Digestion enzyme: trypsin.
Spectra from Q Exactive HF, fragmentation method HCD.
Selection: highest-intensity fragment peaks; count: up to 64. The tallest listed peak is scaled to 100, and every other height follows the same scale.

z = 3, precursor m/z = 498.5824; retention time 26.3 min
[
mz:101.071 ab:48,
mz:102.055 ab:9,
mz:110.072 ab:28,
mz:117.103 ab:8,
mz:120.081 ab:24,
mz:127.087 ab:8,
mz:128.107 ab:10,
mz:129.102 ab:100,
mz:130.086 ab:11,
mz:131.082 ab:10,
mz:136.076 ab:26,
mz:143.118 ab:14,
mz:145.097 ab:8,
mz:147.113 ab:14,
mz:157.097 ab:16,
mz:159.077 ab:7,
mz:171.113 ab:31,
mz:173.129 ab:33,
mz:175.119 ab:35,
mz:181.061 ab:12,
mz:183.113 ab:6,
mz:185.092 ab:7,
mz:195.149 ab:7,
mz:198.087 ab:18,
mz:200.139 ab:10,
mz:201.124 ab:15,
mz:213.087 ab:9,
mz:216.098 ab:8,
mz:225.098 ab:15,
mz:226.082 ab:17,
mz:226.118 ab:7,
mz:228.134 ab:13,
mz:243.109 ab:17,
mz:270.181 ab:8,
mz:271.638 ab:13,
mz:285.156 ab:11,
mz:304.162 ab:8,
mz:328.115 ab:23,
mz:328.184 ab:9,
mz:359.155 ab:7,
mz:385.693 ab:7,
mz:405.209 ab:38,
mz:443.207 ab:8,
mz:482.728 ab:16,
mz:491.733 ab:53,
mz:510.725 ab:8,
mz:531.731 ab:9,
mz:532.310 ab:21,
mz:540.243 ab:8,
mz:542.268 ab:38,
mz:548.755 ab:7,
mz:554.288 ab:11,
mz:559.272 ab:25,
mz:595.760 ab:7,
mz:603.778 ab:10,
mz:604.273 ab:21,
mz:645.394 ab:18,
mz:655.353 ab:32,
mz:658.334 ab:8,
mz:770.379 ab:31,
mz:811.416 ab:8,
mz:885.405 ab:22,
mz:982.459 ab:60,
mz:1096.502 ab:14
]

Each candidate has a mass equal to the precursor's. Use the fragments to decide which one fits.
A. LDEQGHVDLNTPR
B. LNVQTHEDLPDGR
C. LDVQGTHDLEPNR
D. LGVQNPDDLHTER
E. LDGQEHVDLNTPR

LGVQNPDDLHTER, option D. b and y ions matched to peaks: 1 for A, 2 for B, 2 for C, 17 for D and 1 for E.

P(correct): 0.99
Marked peaks:
imm(Q) 101.071
imm(E) 102.055
imm(H) 110.072
int. GV-28 129.102
a2 143.118
int. GV 157.097
b2 171.113
y1 175.119
int. PD-28 185.092
int. VQ-28 200.139
int. PD 213.087
int. VQ 228.134
int. QN 243.109
b3 270.181
y4^2+ 271.638
int. GVQ 285.156
y2 304.162
int. PDD 328.115
y5^2+ 328.184
y6^2+ 385.693
y3 405.209
y7^2+ 443.207
y8-18^2+ 482.728
y8^2+ 491.733
y9-17^2+ 540.243
y4 542.268
y9^2+ 548.755
y10-18^2+ 603.778
y10-17^2+ 604.273
y5 655.353
y6 770.379
y7 885.405
y8 982.459
y9 1096.502